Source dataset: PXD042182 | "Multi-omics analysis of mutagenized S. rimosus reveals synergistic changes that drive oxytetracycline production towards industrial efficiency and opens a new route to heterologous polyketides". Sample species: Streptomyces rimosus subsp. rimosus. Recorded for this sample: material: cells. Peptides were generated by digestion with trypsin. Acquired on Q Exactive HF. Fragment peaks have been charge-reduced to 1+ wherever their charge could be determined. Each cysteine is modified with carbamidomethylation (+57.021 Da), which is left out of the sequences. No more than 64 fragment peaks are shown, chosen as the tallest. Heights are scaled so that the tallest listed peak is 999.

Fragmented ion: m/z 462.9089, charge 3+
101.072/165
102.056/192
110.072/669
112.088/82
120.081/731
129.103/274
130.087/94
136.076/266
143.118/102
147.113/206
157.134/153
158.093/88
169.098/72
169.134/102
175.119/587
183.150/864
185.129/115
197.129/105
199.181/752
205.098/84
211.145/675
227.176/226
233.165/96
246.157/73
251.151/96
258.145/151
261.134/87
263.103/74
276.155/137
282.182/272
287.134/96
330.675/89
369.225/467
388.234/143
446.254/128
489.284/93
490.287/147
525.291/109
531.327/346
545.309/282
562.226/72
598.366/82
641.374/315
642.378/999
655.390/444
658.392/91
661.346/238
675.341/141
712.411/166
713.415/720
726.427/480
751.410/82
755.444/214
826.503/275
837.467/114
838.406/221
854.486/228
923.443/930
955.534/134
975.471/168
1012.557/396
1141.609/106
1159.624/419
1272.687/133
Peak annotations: 129.103 is y(1)-H2O; 147.113 is y(1); 102.056 is immonium E; 258.145 is y(2)-H2O; 490.287 is y(4); 276.155 is y(2); 197.129 is b(2); 169.134 is a(2); 130.087 is y(1)-NH3
Match: VPVDSNEGVTIEK
Match probability: 0.90
Calculated monoisotopic mass: 1385.7038 Da; Error: +0.8 ppm; Matched intensity: 8%; Bonds covered: 4 of 12; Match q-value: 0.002; From protein: Succinate--CoA ligase [ADP-forming] subunit beta (sucC, A0ABY3Z1Y8); Residues: 140-152; Taxon: Streptomyces rimosus; Observed mass: 1385.705 Da